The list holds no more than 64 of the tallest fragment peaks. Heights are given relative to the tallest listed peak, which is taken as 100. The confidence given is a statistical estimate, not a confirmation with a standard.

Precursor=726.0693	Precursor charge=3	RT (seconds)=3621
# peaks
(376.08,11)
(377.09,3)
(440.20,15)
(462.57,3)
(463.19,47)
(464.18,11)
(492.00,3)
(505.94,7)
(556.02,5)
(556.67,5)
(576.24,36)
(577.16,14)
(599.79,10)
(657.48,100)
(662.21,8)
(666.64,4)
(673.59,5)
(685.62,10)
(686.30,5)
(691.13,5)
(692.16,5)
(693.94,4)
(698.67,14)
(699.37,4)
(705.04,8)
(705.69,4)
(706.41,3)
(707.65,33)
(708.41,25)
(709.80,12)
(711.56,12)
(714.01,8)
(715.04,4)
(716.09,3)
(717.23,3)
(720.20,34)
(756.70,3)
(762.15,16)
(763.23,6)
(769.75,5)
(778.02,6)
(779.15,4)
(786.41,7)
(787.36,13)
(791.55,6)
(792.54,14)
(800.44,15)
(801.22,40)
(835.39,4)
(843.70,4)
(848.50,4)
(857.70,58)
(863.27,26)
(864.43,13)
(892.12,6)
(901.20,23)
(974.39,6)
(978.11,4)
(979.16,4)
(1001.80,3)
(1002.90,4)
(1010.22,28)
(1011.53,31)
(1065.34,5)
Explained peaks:
- 376.08: y1
- 463.19: y2
- 576.24: y3
- 762.15: y4
- 863.27: y5
- 1065.34: y7
- 714.01: y10^2+
- 440.20: b3^2+
- 1010.22: b4
- 599.79: b6^2+
- 657.48: b7^2+
- 707.65: b8^2+
- 801.22: b9^2+
- 857.70: b10^2+
- 901.20: b11^2+
- 698.67: b8-18^2+
- 720.20: precursor-18^3+
- 377.09: y1 isotope
- 464.18: y2 isotope
- 577.16: y3 isotope
- 763.23: y4 isotope
- 864.43: y5 isotope
Possible peptides:
#1 (+229.16)-K(+229.16)YEMTSDTWLSK(+229.16) | very high, 99%
PTMs: a TMT 6/10/11-plex tag on the N-terminus, a TMT 6/10/11-plex tag on K1 and a TMT 6/10/11-plex tag on K12 | Chemical formula: C90[13C]12H161N18[15N]3O28S | Calculated monoisotopic mass: 2175.1854 Da | Error: +0.3 ppm | Intensity explained: 66% | Observed mass: 2175.186 Da | Order not fixed by the main ion series: K1-Y2

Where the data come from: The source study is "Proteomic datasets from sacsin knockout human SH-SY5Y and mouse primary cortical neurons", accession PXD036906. The sample originates from Mus musculus. Protease for the digest: trypsin. Fragmentation = CID. The fragment scans are low resolution (about ±0.5 m/z).